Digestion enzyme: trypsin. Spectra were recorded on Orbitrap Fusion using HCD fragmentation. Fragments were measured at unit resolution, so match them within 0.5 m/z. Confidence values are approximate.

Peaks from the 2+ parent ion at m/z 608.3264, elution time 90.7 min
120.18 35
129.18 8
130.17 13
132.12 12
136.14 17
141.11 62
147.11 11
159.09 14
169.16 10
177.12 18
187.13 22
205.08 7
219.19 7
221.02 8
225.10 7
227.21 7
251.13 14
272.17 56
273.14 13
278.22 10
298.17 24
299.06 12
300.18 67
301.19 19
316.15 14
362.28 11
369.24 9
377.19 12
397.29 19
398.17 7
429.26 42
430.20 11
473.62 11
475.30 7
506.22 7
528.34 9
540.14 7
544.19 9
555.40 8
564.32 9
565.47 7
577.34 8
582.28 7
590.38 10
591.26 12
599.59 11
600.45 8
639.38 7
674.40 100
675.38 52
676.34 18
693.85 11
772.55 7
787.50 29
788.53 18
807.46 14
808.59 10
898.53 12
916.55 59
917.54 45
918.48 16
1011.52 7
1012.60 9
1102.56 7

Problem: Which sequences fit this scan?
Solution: LWEIPAEVMK
Estimated confidence: 99%
Close rivals: -

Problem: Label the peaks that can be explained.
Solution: 129.18 is y1-H2O, 130.17 is y1-NH3, 147.11 is y1, 159.09 is imm W, 272.17 is a2, 278.22 is y2, 300.18 is b2, 377.19 is y3, 429.26 is b3, 430.20 is b3 13C, 506.22 is y4, 577.34 is y5, 599.59 is parent-H2O²⁺, 639.38 is b5, 674.40 is y6, 675.38 is y6 13C, 787.50 is y7, 788.53 is y7 13C, 898.53 is y8-H2O, 916.55 is y8, 1102.56 is y9

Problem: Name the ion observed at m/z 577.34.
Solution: You are looking at y5 at m/z 577.34, which corresponds to the last 5 residues (AEVMK), charge 1+.

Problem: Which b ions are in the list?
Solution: b2, b3 and b5.

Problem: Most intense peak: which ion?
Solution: The ion observed at m/z 674.40 is y6. It represents the last 6 residues (PAEVMK), charge 1+.